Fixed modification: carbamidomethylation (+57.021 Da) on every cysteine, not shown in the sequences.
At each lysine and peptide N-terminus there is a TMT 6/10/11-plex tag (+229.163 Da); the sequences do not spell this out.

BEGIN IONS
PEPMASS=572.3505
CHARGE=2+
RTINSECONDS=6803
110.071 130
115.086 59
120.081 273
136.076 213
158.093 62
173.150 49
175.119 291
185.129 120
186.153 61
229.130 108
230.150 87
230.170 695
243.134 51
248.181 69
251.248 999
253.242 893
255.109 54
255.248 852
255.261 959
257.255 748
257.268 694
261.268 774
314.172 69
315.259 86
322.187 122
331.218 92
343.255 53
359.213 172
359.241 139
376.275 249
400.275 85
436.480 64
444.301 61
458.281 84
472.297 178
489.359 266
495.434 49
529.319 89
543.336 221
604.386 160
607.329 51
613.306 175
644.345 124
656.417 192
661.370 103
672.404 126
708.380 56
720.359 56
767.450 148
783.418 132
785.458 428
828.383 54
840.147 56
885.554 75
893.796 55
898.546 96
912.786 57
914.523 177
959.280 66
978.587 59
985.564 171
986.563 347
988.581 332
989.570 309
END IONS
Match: EIALELAR
Probability correct: 50%
Runners-up: EIALEIAR, probability 50%
Mass alone cannot separate the I and L versions.
Fragment matches (top candidate):
| m/z | ion |
|---|---|
| 175.119 | y1 |
| 359.241 | y3 |
| 672.404 | y6 |
| 359.213 | b1 |
| 472.297 | b2 |
| 543.336 | b3 |
| 656.417 | b4 |
| 785.458 | b5 |
| 898.546 | b6 |
| 158.093 | y1-NH3 |
| 229.130 | y2-NH3 |
| 767.450 | b5-H2O |
| 331.218 | a1 |
| 444.301 | a2 |
| 230.170 | whole tag |

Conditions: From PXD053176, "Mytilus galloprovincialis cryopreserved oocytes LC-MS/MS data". Organism(s): Mytilus galloprovincialis. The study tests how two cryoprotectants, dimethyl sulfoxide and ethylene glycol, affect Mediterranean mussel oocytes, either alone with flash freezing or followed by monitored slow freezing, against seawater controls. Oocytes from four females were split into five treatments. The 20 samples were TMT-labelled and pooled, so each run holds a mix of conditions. Experimental condition: material: oocytes; multiplexed conditions: seawater control, DMSO 1.5 M, ethylene glycol 1.5 M, each cryoprotectant with flash freezing or monitored slow freezing; fraction: 4. Enzyme: trypsin. Instrument used: LTQ Orbitrap Elite.